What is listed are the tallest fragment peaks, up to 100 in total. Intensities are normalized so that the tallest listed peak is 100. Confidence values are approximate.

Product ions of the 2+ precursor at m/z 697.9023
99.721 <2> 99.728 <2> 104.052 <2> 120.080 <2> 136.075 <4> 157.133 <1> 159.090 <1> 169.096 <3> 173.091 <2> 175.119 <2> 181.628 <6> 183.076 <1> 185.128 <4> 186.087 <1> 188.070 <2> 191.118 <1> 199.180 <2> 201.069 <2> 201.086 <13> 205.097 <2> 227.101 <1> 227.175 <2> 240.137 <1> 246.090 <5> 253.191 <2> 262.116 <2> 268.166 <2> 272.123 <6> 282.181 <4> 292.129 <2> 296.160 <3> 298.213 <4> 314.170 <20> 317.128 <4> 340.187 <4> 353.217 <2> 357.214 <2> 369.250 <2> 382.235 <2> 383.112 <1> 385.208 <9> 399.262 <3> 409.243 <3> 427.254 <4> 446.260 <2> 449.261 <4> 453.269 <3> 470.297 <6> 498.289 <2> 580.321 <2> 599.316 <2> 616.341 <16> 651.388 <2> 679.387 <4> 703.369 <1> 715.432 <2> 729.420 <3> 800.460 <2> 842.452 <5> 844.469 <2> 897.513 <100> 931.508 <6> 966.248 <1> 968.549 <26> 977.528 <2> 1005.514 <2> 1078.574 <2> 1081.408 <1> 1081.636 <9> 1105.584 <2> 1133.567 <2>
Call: EALLAPAIPSVSAR [0.99]
Chemical formula: C62H107N17O19
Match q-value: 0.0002
Taxon: Arabidopsis thaliana
Fragment ions:
ion	m/z
AL-CO internal	157.133
AP internal	169.096
a2	173.091
y1	175.119
b2-H2O	183.076
AL internal	185.128
LL-CO internal	199.180
b2	201.086
LL internal	227.175
LAP internal	282.181
b3-H2O	296.160
ALL internal	298.213
b3	314.170
LAPA internal	353.217
ALLA internal	369.250
a4	399.262
b4-H2O	409.243
b4	427.254
y9^2	449.261
a5	470.297
b5	498.289
y6-NH3	599.316
y6	616.341
y7	729.420
y8	800.460
y9	897.513
y10	968.549
y11	1081.636

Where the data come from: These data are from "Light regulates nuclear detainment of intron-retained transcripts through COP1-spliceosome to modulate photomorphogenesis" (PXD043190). The biological material was derived from Arabidopsis thaliana. Immunoprecipitation of tagged DCS proteins, on-bead Lys-C/trypsin digestion, StageTip cleanup; Easy-nLC 1200 with a 35 cm C18 column, 75 min gradient; Orbitrap Eclipse DDA with HCD fragmentation and ion-trap MS2. Proteins were proteolysed with trypsin. Method used for fragmentation: HCD.